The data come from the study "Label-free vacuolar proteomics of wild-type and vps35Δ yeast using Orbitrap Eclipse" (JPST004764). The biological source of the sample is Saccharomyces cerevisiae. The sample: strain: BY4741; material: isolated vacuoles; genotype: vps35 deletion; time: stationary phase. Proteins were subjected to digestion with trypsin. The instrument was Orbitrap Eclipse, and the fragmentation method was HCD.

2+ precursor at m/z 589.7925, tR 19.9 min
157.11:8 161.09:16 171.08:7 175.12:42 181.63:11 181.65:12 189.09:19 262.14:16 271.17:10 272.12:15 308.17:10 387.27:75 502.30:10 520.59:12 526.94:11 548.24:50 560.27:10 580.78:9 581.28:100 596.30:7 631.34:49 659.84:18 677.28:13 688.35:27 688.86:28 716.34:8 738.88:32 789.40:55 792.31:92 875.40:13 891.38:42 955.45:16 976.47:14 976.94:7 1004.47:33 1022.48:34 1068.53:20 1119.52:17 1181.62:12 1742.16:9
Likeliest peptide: RFEDEDVIR - near certain
Modified residues: none
Calculated mass: 1177.5728 Da
Error: -2.0 ppm
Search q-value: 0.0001
Source protein: Sporulation protein RMD1 (RMD1, Q03441)
Taxon: Saccharomyces cerevisiae
Order taken from the database: E3-D4
Identified fragments: 581.28 = precursor-NH3++; 792.31 = b6; 387.27 = y3; 548.24 = b4; 631.34 = y5; 175.12 = y1; 891.38 = b7; 1022.48 = y8; 1004.47 = b8; 976.47 = a8; 677.28 = b5; 875.40 = y7; 502.30 = y4; 271.17 = y2-NH3; 580.78 = precursor-H2O++; 157.11 = y1-H2O